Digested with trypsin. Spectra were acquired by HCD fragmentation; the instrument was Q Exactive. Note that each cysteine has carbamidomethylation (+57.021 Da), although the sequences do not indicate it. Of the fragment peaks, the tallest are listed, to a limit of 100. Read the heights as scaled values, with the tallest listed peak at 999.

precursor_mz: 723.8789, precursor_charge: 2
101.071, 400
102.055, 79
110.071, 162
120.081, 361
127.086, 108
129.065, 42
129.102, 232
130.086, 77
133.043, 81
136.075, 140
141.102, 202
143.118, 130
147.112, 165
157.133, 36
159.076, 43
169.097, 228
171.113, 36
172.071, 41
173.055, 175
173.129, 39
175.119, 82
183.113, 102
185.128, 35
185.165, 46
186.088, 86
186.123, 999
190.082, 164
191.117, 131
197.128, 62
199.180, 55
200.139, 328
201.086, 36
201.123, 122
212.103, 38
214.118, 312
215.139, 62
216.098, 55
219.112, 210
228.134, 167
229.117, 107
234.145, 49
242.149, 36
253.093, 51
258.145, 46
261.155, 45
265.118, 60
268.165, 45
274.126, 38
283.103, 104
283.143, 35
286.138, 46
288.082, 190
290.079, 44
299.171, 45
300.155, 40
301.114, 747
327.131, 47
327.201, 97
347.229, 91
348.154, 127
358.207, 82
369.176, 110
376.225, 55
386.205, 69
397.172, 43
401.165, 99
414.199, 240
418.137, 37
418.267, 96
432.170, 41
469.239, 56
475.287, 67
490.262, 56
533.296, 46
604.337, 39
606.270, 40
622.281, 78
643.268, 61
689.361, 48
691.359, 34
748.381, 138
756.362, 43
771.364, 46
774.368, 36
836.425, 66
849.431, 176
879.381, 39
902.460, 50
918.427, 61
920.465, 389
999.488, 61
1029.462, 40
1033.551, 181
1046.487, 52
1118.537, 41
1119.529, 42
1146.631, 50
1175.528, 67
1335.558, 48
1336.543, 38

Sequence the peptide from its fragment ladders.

The neutral mass is 1445.743 Da for the 2+ precursor at m/z 723.8789.

For the y series, read from the C-terminus and start from water plus a proton (19.018):
y1 147.112: +128.094 = K
y3 347.229: +200.117 = perhaps L/I + S, or T + V (order unknown)
y4 418.267: +71.038 = A
y5 533.296: +115.029 = D
y6 604.337: +71.041 = A
y7 691.359: +87.022 = S
y8 748.381: +57.022 = G
y9 849.431: +101.050 = T
y10 920.465: +71.034 = A
y11 1033.551: +113.086 = L/I
y12 1146.631: +113.080 = L/I
Taking the last y ion from MH+ leaves 300.12 = perhaps H + Y, or N + W (order unknown)

b series, read from the N-terminus, beginning at a proton (1.007):
b2 173.055: +172.048 = perhaps D + G (order unknown)
b3 301.114: +128.059 = Q
b4 414.199: +113.085 = L/I

So far the sequence reads [172.048 Da]QLLATGSADA[200.117 Da]K, with masses in place of the unread parts. Any L could be I.

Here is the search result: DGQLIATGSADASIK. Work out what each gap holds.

DG accounts for the 172.048 gap (calc. 172.048).
SI accounts for the 200.117 gap (calc. 200.116).
The peptide's calculated mass is 1445.736 Da.

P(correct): 0.99
Explained peaks: 101.07: imm Q | 129.10: y1-H2O | 130.09: y1-NH3 | 147.11: y1 | 173.06: b2 | 216.10: int(GSA) | 283.10: b3-H2O | 299.17: int(GQL) | 301.11: b3 | 347.23: y3 | 386.21: a4 | 397.17: b4-NH3 | 414.20: b4 | 418.27: y4 | 533.30: y5 | 604.34: y6 | 691.36: y7 | 748.38: y8 | 849.43: y9 | 902.46: y10-H2O | 920.47: y10 | 1033.55: y11 | 1146.63: y12